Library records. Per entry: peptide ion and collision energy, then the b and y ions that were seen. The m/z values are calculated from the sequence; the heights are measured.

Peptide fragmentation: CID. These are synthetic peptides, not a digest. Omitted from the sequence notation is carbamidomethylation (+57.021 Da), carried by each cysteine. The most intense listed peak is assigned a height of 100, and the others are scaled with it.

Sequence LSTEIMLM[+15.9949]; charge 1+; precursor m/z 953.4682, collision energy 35
279.137:4 = y2
410.178:28 = y3
431.214:9 = b4
523.262:21 = y4
544.298:33 = b5
652.304:12 = y5
675.338:100 = b6
753.352:24 = y6
788.422:88 = b7
840.384:9 = y7

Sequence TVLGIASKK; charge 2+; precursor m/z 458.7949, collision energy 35
147.113:1 = y1
201.123:28 = b2
314.207:4 = b3
358.737:33 = y7++
362.240:4 = y3
371.229:3 = b4
408.271:5 = y8++
433.277:13 = y4
484.313:1 = b5
546.361:5 = y5
555.350:1 = b6
603.382:41 = y6
716.466:100 = y7
770.477:2 = b8

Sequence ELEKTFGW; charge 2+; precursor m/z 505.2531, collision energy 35
205.097:42 = y1
243.134:5 = b2
262.119:100 = y2
372.177:2 = b3
374.697:1 = b6++
384.190:12 = y6++
403.208:3 = b7++
409.187:40 = y3
440.732:3 = y7++
510.235:16 = y4
601.319:1 = b5
638.330:71 = y5
748.388:3 = b6
767.372:24 = y6
805.409:7 = b7

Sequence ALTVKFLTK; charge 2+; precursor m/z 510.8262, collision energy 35
147.113:2 = y1
185.128:9 = b2
248.160:9 = y2
286.176:9 = b3
361.245:4 = y3
368.242:4 = y6++
385.245:3 = b4
418.766:100 = y7++
475.308:16 = y8++
636.408:27 = y5
660.408:3 = b6
735.476:21 = y6
773.492:9 = b7
836.524:51 = y7
874.540:8 = b8

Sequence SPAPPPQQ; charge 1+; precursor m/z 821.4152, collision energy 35
372.188:8 = y3
469.241:19 = y4
566.293:100 = y5
637.330:18 = y6
675.346:4 = b7

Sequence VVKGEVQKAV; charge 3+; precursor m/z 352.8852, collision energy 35
118.086:2 = y1
189.123:2 = y2
199.144:9 = b2
223.142:2 = y4++
257.155:2 = b5++
272.676:7 = y5++
306.689:64 = b6++
317.218:5 = y3
337.198:21 = y6++
370.719:9 = b7++
429.756:85 = y8++
434.766:2 = b8++
445.277:18 = y4
470.285:21 = b9++
479.290:100 = y9++
513.303:5 = b5
544.345:1 = y5
730.409:2 = y7